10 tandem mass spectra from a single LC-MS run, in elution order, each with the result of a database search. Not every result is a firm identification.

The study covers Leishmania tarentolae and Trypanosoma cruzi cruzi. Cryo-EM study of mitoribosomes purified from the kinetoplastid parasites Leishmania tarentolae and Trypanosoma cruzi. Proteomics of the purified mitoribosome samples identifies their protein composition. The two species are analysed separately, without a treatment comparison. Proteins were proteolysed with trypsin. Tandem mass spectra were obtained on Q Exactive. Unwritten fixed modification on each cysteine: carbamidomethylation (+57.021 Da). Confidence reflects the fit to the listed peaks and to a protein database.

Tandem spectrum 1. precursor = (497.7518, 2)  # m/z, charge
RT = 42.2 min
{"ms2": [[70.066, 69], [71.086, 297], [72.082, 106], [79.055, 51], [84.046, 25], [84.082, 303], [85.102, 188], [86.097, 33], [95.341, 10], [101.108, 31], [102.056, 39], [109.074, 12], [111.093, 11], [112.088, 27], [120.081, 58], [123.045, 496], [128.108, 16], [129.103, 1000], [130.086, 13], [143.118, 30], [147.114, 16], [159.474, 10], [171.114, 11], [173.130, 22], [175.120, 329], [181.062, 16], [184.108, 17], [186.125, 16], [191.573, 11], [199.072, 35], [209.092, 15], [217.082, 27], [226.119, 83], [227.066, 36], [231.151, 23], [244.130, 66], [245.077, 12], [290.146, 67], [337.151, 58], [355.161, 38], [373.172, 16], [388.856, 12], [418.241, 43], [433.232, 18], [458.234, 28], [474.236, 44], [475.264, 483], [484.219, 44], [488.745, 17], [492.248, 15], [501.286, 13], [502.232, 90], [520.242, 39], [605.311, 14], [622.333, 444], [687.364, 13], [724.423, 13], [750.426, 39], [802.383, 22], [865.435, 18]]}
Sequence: FVSADGKDR (confidence 0.50)
Annotated peaks:
| m/z | ion |
|---|---|
| 72.08 | imm(V) |
| 84.08 | imm(K-NH3) |
| 101.11 | imm(K) |
| 112.09 | imm(R-NH3) |
| 120.08 | imm(F) |
| 175.12 | y1+ |
| 290.15 | y2+ |
| 373.17 | int VSAD |
| 418.24 | y3+ |
| 458.23 | y4-NH3+ |
| 475.26 | y4+ |
| 488.75 | parent-H2O++ |
| 492.25 | a5+ |
| 502.23 | b5-H2O+ |
| 520.24 | b5+ |
| 802.38 | b8-H2O+ |

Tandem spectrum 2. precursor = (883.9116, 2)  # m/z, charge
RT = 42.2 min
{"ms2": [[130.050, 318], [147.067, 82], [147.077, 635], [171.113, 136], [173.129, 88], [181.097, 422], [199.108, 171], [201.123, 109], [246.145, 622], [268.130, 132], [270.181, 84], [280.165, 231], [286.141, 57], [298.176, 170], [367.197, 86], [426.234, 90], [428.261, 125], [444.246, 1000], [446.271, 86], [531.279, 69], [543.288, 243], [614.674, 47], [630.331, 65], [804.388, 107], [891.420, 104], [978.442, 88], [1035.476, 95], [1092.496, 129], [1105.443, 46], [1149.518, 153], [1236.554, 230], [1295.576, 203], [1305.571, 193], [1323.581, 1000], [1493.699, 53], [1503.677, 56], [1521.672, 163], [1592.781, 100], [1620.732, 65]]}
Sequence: ECRGFAELLCSPEAK (confidence 0.80)
Annotated peaks:
| m/z | ion |
|---|---|
| 201.12 | y2-NH3+ |
| 426.23 | y4-H2O+ |
| 444.25 | y4+ |
| 531.28 | y5+ |
| 804.39 | y7+ |
| 1236.55 | b10+ |
| 1305.57 | b11-H2O+ |
| 1323.58 | b11+ |
| 1620.73 | b14+ |

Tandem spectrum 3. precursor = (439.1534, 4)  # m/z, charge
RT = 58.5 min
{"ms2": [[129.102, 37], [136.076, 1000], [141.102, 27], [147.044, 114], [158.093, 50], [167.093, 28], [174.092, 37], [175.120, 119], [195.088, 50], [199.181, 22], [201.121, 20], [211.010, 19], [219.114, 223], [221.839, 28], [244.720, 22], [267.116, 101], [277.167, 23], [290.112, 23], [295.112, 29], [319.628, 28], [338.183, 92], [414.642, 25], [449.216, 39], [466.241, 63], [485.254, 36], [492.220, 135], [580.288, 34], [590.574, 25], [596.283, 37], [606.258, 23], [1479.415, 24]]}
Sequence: no reliable match

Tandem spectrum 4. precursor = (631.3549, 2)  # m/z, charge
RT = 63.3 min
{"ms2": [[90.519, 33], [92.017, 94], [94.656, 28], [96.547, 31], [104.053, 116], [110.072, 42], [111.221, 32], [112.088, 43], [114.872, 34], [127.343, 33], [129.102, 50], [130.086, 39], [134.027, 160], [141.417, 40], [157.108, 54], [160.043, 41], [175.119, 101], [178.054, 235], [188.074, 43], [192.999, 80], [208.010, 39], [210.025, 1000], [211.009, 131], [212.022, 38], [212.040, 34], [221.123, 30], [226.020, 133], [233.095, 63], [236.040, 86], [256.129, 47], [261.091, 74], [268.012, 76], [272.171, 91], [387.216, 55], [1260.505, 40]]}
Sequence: KSFSPRTVSPR (confidence 0.55)
Annotated peaks:
| m/z | ion |
|---|---|
| 112.09 | imm(R-NH3) |
| 157.11 | y1-H2O+ |
| 175.12 | y1+ |
| 272.17 | y2+ |

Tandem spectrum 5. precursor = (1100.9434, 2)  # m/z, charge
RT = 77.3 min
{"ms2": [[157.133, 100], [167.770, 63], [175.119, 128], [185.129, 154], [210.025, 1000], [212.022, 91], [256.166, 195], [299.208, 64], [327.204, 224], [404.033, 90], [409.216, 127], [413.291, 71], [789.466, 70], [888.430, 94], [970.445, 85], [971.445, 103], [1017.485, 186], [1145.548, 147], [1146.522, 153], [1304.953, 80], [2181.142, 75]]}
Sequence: unknown

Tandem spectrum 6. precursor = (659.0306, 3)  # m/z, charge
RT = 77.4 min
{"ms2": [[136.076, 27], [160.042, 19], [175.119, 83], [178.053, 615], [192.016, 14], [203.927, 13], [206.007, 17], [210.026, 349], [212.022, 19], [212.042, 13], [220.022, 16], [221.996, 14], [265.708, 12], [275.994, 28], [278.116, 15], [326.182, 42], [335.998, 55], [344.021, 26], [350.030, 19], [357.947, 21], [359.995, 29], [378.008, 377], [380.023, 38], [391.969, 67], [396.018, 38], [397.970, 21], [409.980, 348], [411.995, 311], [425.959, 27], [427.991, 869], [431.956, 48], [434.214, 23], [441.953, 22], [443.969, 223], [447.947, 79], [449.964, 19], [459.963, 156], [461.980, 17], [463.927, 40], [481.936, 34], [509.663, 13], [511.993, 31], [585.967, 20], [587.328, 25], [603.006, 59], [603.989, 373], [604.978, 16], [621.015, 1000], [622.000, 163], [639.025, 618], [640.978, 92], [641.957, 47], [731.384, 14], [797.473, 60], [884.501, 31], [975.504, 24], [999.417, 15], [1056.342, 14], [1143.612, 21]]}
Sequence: unidentified

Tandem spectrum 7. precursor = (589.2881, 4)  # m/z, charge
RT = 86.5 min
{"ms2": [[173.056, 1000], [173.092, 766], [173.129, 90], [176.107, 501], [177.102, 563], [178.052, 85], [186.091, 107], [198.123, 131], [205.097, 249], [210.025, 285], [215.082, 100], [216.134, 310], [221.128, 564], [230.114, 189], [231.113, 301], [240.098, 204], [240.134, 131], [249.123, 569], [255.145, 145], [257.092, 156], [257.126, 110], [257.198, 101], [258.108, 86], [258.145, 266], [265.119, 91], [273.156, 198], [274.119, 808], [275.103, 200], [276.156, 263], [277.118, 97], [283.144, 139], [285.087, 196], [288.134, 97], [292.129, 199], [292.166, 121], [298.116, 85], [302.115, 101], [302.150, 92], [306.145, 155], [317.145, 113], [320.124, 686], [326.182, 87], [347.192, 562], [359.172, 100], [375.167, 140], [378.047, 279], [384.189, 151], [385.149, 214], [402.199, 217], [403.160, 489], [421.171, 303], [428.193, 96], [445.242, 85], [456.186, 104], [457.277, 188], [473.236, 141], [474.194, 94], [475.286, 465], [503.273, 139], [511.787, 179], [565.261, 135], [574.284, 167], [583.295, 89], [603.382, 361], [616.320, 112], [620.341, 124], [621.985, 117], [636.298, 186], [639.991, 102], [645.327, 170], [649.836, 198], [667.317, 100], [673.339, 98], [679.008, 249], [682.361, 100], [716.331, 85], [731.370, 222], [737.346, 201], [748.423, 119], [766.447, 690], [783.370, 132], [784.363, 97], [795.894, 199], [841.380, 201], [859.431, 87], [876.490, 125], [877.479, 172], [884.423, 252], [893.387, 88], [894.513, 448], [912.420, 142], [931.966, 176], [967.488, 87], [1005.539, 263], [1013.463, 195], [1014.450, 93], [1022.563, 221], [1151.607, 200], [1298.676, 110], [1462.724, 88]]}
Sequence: unassigned

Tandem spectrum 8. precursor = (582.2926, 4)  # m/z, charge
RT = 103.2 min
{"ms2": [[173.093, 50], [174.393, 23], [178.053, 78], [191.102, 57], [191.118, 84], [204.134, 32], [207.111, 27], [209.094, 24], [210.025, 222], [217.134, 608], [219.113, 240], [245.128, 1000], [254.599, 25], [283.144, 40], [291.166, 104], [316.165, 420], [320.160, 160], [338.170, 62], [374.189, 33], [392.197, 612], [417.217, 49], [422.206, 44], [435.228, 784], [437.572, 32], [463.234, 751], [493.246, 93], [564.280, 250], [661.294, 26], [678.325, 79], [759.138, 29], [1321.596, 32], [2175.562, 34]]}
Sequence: unassigned
Several fragments fit a peptide of similar m/z: FYQHRPSLASVDTFNAAMSGK (4+, m/z 582.54): y2+ 204.13, y3+ 291.17, y4+ 422.21, y5+ 493.25, y6+ 564.28, y7+ 678.33

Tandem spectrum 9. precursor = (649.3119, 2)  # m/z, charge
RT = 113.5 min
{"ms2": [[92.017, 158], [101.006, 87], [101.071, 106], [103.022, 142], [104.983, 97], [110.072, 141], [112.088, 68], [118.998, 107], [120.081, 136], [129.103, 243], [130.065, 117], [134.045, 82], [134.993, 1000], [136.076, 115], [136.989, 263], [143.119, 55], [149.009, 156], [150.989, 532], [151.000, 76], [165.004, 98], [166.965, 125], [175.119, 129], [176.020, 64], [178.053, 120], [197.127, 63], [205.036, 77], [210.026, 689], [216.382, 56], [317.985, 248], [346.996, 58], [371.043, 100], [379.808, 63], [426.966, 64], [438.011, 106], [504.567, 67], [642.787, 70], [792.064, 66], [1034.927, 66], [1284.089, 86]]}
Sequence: none found

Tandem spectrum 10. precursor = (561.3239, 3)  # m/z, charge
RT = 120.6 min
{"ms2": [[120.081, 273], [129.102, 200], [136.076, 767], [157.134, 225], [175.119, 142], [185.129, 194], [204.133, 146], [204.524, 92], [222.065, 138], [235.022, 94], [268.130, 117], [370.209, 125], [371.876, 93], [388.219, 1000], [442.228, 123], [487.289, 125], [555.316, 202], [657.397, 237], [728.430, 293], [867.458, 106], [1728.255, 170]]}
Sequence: unassigned